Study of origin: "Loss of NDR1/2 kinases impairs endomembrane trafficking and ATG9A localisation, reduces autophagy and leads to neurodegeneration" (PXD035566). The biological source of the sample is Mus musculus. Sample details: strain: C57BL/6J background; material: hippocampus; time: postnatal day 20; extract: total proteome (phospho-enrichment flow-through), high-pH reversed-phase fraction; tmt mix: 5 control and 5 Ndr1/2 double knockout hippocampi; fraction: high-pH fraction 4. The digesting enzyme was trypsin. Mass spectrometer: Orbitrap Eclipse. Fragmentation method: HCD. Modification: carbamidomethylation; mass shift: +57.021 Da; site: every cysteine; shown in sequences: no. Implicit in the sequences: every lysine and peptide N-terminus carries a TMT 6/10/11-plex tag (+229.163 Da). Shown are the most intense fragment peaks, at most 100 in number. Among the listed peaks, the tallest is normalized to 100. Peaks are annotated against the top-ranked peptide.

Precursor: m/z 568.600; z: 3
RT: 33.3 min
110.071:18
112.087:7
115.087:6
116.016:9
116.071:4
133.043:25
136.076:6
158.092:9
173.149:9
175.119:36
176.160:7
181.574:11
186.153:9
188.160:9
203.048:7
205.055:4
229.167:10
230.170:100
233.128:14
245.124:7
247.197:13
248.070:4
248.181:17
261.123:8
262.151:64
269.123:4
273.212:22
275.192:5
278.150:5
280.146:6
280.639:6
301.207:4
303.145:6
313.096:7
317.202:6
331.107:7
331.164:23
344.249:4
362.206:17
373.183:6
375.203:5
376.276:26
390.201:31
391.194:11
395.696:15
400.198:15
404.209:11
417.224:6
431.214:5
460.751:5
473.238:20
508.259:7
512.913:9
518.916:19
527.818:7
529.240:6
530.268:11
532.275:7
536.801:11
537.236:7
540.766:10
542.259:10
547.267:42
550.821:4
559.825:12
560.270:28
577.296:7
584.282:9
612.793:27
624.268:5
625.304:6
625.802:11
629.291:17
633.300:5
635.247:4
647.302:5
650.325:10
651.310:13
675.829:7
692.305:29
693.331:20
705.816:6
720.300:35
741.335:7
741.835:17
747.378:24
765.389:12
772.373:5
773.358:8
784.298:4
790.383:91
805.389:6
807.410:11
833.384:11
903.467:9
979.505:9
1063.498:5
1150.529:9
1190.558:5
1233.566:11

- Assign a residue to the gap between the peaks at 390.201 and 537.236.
  For a gap of 147.035, the match is methionine (M) with oxidation, with residue mass 147.035.

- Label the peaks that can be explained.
  112.09 = imm(R-NH3); 133.04 = imm(C(cam)); 136.08 = imm(Y); 158.09 = y_1-NH3; 175.12 = y_1; 230.17 = intact tag; 245.12 = y_2-NH3; 262.15 = y_2; 362.21 = a_1; 373.18 = y_3-H2O; 390.20 = b_1; 391.19 = y_3; 395.70 = y_6-NH3²⁺; 404.21 = y_6²⁺; 417.22 = internal-PYR; 460.75 = y_7²⁺; 473.24 = b_2-CH4SO; 530.27 = y_4-NH3; 537.24 = b_2; 540.77 = y_8²⁺; 547.27 = precursor-CH4SO³⁺; 560.27 = b_3-CH4SO; 584.28 = y_9²⁺; 624.27 = b_3; 633.30 = internal-PYRES; 693.33 = y_5-NH3; 720.30 = b_4-CH4SO; 784.30 = b_4; 790.38 = y_6-NH3; 807.41 = y_6; 833.38 = b_5-CH4SO; 903.47 = y_7-NH3; 1063.50 = y_8-NH3; 1150.53 = y_9-NH3

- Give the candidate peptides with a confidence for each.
  CM[Oxidation]SCLPYRESR (99%)

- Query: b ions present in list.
  b1, b2, b3 and b4.

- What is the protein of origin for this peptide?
  Receptor-type tyrosine-protein phosphatase zeta (Ptprz1, B9EKR1), residues 1448 to 1458.

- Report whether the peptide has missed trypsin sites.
  1, namely after R8.

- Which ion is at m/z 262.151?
  Ion: y_2. m/z: 262.151. Corresponds to the last 2 residues (SR), charge 1+.